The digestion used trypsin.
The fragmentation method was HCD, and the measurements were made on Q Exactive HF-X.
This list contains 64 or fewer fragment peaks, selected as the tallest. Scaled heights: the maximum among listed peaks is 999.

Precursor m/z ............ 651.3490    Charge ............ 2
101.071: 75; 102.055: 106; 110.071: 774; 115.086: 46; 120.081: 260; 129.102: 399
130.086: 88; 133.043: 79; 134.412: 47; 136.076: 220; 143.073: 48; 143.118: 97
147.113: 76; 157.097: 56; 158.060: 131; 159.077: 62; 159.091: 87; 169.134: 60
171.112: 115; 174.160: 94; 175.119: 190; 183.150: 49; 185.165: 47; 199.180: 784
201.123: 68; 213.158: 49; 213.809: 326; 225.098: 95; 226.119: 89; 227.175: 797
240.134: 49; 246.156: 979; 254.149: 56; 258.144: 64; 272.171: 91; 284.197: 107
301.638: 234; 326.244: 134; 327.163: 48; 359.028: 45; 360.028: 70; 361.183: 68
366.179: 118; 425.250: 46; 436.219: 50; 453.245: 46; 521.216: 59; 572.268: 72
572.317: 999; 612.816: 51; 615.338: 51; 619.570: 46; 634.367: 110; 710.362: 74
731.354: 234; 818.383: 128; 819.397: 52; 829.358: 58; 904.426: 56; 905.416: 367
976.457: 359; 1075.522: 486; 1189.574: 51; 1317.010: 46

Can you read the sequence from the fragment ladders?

Precursor m/z = 651.3490, charge = 2+, neutral mass = 1300.683 Da.

For the y series, read from the C-terminus and start from water plus a proton (19.018):
y1 175.119: +156.101 = R
y2 246.156: +71.037 = A
y3 361.183: +115.027 = tentatively D
y4 521.216: +160.033 = C(+57.02)
y6 731.354: +210.138 = perhaps L/I + P (order unknown)
y7 818.383: +87.029 = S
y8 905.416: +87.033 = S
y9 976.457: +71.041 = A
y10 1075.522: +99.065 = V
Last y ion to whole peptide (MH+): 226.17 = tentatively L/I + L/I

For the b series, read from the N-terminus and start from a proton (1.007):
b2 227.175: +226.168 = tentatively L/I + L/I
b3 326.244: +99.069 = V

That gives <gap 226.168>VASS<gap 210.138>C(cam)<gap 115.027>AR; these steps do not settle the rest.

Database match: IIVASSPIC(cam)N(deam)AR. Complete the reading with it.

226.168 = II (calculated 226.168)
210.138 = PI (calculated 210.137)
115.027 = N(deam) (calculated 115.027)
Total: 1300.681 Da calculated, 1300.683 Da from the precursor.

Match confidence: 99%
Peak assignments:
imm(C(cam)) 133.043
internal VA-CO 143.118
internal AS 159.077
internal VA 171.112
y1 175.119
internal IV-CO 185.165
a2 199.180
internal IV 213.158
b2 227.175
internal VAS-H2O 240.134
y2 246.156
internal VAS 258.144
internal IVA 284.197
b3 326.244
y3 361.183
y6++ 366.179
y4 521.216
y6 731.354
y7 818.383
y8 905.416
y9 976.457
y10 1075.522